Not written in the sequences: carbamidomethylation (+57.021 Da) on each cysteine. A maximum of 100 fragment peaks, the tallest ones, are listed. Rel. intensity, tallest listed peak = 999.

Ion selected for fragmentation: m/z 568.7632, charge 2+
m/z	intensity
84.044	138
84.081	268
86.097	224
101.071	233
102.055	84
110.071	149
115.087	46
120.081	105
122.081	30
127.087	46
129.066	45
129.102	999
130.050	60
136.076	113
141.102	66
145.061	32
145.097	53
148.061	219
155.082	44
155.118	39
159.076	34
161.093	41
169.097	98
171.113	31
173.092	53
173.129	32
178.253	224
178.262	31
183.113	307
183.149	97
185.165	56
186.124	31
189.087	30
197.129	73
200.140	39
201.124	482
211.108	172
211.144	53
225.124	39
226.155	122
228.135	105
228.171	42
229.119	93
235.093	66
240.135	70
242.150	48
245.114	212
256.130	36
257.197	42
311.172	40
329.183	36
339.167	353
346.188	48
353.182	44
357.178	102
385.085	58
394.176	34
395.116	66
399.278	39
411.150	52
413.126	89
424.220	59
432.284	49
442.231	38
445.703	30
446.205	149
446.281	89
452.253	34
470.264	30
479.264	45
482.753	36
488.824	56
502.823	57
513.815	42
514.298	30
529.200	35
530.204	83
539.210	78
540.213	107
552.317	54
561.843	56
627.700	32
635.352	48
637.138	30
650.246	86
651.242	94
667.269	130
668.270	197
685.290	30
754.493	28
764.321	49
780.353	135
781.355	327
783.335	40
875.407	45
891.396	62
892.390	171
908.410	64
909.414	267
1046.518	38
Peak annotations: no assignments
Sequences that fit: none found

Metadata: The specimen is from Homo sapiens. HA/SBP-tagged ACAD10 affinity-purified from HepG2 lysate with anti-HA or streptavidin beads; S-Trap digestion with trypsin/LysC; nano-LC reversed-phase C18 gradient; Orbitrap Fusion Lumos DDA with HCD, Orbitrap MS1/MS2; Proteome Discoverer Sequest search. Sample details: material: cell lysate affinity pull-down; extract: anti-HA pull-down. Instrument: Orbitrap Fusion Lumos; fragmentation: HCD.